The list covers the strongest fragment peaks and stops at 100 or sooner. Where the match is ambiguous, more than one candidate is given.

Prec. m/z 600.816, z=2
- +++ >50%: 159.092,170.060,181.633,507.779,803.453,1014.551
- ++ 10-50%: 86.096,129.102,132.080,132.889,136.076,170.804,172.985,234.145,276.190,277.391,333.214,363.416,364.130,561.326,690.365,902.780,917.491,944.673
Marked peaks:
m/z 234.145: y2
m/z 333.214: y3
m/z 561.326: y5
m/z 690.365: y6
m/z 803.453: y7
m/z 917.491: y8
m/z 1014.551: y9
m/z 507.779: y9(2+)
m/z 129.102: y1-18
m/z 86.096: imm(L/I)
m/z 159.092: imm(W)
Potential peptides:
* WPNLEVEVSK - 0.99
Modifications: none
Formula: C55H85N13O17
Matched intensity: 56%
Order taken from the database: V6-E7, S9-K10

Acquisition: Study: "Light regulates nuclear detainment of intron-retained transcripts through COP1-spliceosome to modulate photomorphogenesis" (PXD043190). Taxon: Arabidopsis thaliana. Experimental condition: genotype: DCS1 overexpression (YFP tag); treatment: immunoprecipitation bait DCS1 (YFP tag). The digesting enzyme was trypsin. Mass spectrometer Orbitrap Fusion, fragmentation HCD.